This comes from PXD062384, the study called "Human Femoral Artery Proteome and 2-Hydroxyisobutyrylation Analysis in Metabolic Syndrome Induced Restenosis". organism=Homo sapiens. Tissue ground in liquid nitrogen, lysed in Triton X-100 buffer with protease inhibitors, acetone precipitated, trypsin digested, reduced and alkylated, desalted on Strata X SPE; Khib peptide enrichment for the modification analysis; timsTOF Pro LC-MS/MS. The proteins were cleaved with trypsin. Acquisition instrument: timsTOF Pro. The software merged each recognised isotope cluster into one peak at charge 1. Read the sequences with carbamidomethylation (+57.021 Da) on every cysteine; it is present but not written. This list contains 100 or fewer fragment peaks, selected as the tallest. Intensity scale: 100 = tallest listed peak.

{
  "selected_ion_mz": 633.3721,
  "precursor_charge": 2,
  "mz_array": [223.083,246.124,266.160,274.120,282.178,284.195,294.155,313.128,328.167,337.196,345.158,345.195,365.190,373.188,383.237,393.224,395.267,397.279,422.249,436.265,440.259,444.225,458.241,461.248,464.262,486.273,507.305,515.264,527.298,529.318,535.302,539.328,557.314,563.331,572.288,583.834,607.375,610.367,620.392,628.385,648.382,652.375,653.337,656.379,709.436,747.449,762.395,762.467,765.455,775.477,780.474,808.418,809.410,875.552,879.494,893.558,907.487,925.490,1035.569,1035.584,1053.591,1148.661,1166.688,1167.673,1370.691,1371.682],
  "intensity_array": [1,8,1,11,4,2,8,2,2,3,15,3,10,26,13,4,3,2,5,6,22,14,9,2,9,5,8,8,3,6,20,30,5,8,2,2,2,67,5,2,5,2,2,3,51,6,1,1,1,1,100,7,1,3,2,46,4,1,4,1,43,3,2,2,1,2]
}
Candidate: VLCLAVAVGHVK (secure, 99%)
Mods: only the fixed ones
Monoisotopic mass: 1264.7326 Da
Mass error: -2.3 ppm
Share of listed intensity explained: 78%
Cleavages seen: 9 of 11
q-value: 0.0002
Measured neutral mass: 1264.730 Da
Annotated peaks: {"internal-LC": 274.120, "internal-LAV": 284.195, "internal-VGH": 294.155, "internal-CLA": 345.158, "a3": 345.195, "internal-AVGH": 365.190, "b3": 373.188, "y3": 383.237, "internal-VGHV": 393.224, "y4-H2O": 422.249, "y4": 440.259, "internal-CLAV": 444.225, "internal-LCLA": 458.241, "b4": 486.273, "y10++": 527.298, "a5": 529.318, "y5": 539.328, "b5": 557.314, "y11++": 583.834, "y6": 610.367, "a6": 628.385, "b6": 656.379, "y7": 709.436, "y8": 780.474, "y9": 893.558, "y10": 1053.591, "y11": 1166.688}